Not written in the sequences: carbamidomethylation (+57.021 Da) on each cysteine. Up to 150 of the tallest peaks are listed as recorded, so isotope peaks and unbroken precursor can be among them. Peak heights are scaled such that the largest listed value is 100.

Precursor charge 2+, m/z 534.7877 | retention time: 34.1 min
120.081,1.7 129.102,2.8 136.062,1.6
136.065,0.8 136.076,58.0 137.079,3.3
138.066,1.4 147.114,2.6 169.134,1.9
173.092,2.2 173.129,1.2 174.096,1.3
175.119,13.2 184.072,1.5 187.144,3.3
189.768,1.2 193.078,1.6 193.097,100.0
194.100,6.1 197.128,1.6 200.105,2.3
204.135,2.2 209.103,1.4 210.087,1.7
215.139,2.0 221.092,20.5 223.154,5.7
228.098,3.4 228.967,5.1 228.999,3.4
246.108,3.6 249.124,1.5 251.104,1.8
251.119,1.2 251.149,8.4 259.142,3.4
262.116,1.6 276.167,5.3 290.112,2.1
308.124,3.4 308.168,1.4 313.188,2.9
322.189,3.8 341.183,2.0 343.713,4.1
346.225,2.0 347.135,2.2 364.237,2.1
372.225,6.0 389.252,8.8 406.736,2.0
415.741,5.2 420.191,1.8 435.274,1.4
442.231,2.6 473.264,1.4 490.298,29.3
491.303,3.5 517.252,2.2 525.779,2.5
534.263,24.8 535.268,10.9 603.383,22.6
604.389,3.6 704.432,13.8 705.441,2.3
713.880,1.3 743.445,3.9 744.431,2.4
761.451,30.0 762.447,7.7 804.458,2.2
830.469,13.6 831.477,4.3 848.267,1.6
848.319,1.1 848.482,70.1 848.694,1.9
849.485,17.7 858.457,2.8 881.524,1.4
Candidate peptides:
- GYSGTLTLTR (confidence 99%)
PTMs: none | Error: -0.3 ppm | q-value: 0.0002 | Order not fixed by the main ion series: G1-Y2
Peak identities: 175.119 y1 +R, 276.167 y2 +T, 389.252 y3 +L, 490.298 y4 +T, 603.383 y5 +L, 704.432 y6 +T, 761.451 y7 +G, 848.482 y8 +S, 221.092 b2 +GY, 308.124 b3 +S, 259.142 y2-NH3, 372.225 y3-NH3, 343.713 y6-H2O++, 743.445 y7-H2O, 744.431 y7-NH3, 830.469 y8-H2O, 415.741 y8-H2O++, 290.112 b3-H2O, 347.135 b4-H2O, 193.097 a2, 525.779 precursor-H2O++, 187.144 int(TL-CO), 197.128 int(TL-H2O), 215.139 int(TL), 228.098 int(SGT-H2O), 246.108 int(SGT), 251.104 int(YS), 136.076 imm Y, 137.079 imm Y 13C, 194.100 a2 13C, 491.303 y4 13C, 604.389 y5 13C, 705.441 y6 13C, 831.477 y8-H2O 13C, 849.485 y8 13C

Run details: Recorded for this sample: organism: Metallosphaera javensis; material: whole cells; treatment: none (host monoculture). For digestion, trypsin was used. Note that the data were acquired on Orbitrap Exploris 480 with HCD fragmentation.